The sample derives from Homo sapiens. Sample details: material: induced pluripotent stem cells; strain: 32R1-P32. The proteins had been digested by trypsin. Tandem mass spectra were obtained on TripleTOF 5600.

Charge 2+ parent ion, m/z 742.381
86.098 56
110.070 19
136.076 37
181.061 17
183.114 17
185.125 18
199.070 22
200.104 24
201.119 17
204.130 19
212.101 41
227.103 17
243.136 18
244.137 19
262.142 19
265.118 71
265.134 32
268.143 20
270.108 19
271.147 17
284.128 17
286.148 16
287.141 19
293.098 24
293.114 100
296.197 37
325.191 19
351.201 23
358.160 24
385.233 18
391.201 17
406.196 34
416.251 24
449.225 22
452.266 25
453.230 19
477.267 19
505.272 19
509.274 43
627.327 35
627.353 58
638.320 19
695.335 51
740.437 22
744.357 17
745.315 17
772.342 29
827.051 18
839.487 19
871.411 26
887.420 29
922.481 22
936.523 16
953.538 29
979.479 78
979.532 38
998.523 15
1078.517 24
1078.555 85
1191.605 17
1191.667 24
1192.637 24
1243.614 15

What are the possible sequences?
* YEIVGNLGEGTFGK, 99%

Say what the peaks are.
Imm-L/I 86.098
Imm-Y 136.076
y(2)+ 204.130
a(2)+ 265.118
b(2)+ 293.114
y(3)+ 351.201
b(3)+ 406.196
y(9)-NH3++ 453.230
b(4)+ 505.272
y(5)+ 509.274
y(6)+ 638.320
y(7)+ 695.335
y(10)+ 979.479
y(11)+ 1078.555

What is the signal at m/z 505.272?
m/z 505.272 = b(4)+; the first 4 residues (YEIV), charge 1+.

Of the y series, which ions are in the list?
y2, y3, y5, y6, y7, y10 and y11.